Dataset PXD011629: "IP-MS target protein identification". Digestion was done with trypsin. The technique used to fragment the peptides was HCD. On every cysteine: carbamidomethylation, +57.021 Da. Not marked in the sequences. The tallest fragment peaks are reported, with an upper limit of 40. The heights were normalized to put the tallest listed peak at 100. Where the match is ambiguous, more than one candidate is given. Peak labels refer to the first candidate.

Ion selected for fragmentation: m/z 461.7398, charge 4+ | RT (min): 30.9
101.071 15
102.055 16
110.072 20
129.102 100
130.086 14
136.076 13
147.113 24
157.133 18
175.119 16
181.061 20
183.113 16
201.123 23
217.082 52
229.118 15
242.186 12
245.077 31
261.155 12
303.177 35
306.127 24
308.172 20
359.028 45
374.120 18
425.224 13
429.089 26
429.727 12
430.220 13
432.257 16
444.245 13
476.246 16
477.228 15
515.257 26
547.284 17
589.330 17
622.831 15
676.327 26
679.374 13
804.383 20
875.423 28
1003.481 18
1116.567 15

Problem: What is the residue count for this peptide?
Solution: 15 residues long.

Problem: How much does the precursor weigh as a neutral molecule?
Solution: That works out to 1842.930 Da: (m/z − 1.00728) × 4.

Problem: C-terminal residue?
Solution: Lysine, written K.

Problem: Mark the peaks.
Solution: y1-H2O 129.102, y7 875.423, y5 676.327, y1 147.113, a2 201.123, y6 804.383, DEE internal 374.120, y8 1003.481, y4 547.284, y3 432.257, E immonium 102.055, b2 229.118, y10²⁺ 622.831, Q immonium 101.071, y9 1116.567, y1-NH3 130.086, y11²⁺ 679.374

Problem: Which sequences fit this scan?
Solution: LDEELKIQAQEDREK
Chance of being right: 0.99

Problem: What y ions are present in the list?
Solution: y1, y3, y4, y5, y6, y7, y8, y9, y10 and y11.

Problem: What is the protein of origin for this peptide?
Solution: Mitochondrial import inner membrane translocase subunit TIM16 (PAM16, Q9Y3D7, Homo sapiens), residues 105 to 119 (other genes whose proteins hold it: 1).

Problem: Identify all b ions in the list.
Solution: b2.